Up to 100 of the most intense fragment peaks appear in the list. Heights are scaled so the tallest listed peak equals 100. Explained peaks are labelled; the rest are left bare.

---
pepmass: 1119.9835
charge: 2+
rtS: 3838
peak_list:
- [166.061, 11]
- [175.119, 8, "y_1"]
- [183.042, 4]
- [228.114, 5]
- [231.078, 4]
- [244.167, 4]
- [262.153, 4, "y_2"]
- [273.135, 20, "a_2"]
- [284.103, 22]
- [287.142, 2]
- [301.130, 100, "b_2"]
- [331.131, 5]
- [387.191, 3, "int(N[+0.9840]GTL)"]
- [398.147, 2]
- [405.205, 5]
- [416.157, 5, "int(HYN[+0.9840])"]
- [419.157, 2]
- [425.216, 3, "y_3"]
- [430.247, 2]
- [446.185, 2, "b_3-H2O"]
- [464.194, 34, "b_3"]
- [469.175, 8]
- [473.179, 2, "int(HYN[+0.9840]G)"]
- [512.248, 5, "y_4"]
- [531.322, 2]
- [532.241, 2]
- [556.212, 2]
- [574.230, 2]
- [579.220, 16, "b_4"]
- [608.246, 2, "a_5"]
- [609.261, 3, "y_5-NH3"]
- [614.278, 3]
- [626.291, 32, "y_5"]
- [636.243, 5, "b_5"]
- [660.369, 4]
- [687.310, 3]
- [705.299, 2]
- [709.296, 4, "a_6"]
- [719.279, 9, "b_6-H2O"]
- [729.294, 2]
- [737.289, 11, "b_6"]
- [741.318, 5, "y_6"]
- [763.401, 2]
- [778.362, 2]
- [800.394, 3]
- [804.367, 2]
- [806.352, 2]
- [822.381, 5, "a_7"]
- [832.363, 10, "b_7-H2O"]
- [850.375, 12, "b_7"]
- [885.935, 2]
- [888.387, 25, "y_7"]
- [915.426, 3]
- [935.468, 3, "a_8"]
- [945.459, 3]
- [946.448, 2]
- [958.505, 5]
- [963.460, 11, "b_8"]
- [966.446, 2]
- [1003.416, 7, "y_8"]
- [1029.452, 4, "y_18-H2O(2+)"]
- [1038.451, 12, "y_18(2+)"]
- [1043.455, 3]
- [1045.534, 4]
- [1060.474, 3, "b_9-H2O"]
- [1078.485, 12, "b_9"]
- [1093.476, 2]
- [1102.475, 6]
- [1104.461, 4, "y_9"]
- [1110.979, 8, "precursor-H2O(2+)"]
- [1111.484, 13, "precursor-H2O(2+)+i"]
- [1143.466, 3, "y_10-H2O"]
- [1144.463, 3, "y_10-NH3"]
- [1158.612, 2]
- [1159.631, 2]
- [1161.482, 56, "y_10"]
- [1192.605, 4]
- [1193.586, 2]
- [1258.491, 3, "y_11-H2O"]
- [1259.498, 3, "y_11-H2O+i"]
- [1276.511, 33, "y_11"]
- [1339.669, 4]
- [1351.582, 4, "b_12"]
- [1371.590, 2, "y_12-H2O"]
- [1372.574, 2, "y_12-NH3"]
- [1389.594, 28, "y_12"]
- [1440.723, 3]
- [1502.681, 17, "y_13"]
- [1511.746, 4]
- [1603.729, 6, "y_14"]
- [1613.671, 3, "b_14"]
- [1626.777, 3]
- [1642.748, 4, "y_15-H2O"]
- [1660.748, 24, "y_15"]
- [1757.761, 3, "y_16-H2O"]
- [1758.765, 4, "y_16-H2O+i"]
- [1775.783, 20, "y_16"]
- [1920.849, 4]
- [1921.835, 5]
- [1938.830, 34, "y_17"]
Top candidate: YHYN[+0.9840]GTLLDGTDFDNSYSR
How sure: very strong
Mods: deamidation on N4
Chemical formula: C98H135N25O36
Mass error: +1.0 ppm
Share of listed intensity explained: 79%
Bonds covered: 18 of 18
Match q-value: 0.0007

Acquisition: The biological material was derived from Cricetulus griseus. Sample conditions: strain: CHO cells; material: cells; extract: cell surface capture N-glycopeptides (biotin hydrazide, streptavidin, PNGaseF release). Enzyme: trypsin. Source instrument: Q Exactive HF-X.